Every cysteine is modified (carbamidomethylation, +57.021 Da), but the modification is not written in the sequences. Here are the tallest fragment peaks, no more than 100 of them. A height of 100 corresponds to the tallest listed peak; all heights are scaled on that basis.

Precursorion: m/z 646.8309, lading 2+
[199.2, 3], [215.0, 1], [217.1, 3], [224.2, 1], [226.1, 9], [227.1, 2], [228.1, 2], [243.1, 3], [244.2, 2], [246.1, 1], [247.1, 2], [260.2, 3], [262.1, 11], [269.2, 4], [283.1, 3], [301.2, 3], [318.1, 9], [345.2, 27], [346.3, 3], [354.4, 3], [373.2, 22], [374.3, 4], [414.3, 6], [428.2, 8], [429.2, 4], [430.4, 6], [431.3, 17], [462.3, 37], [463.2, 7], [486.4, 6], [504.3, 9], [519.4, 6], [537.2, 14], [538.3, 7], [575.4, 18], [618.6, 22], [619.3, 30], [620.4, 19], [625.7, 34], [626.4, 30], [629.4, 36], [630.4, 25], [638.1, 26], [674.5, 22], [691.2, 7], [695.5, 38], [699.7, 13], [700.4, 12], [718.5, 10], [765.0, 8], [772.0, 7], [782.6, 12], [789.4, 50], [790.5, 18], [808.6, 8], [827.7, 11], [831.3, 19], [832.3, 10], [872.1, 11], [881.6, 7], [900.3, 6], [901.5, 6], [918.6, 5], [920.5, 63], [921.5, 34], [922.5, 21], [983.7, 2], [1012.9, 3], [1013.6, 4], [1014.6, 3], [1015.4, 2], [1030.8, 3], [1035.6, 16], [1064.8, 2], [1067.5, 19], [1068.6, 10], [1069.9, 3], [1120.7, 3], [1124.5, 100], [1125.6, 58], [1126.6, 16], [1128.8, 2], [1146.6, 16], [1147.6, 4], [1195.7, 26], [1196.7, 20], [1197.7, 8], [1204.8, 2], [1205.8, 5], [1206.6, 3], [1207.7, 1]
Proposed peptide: PAGFMDVISIDK [99%]
PTMs: none
Molecular formula: C58H93N13O18S
Precursor error: -0.8 ppm
Intensity explained: 58%
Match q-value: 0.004
Neutral mass: 1291.647 Da
Cleavage: one end was not made by the enzyme
Peak identities: y2 +DK 262.1; y4 +SI 462.3; y5 +I 575.4; y6 +V 674.5; y7 +D 789.4; y8 +M 920.5; y9 +F 1067.5; y10 +G 1124.5; y11 +A 1195.7; b3 +PAG 226.1; b4 +F 373.2; b5 +M 504.3; b6 +D 619.3; b7 +V 718.5; b8 +I 831.3; b9 +S 918.6; b11 +ID 1146.6; b5-H2O 486.4; b7-H2O 700.4; b10-H2O 1013.6; a4 345.2; prec-H2O 2+ 638.1; b4 M+1 374.3; y4 M+1 463.2; y7 M+1 790.5; b8 M+1 832.3; y8 M+1 921.5; b10-H2O M+1 1014.6; y9 M+1 1068.6; y10 M+1 1125.6; b11 M+1 1147.6; y11 M+1 1196.7

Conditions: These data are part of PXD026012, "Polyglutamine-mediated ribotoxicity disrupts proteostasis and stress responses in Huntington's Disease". Species listed for the study: Homo sapiens and Mus musculus. The study asks how polyglutamine-expanded huntingtin disrupts translation, leading to ribosome pausing, collisions and eIF5A depletion in Huntington's disease models. Proteomics was done on isolated polysomes, including RNase-digested polysomes, and on detergent-resistant aggregate fractions from HD mouse brain and cultured cells. Proteolytic enzyme: trypsin. The fragment scans are low resolution (about ±0.5 m/z).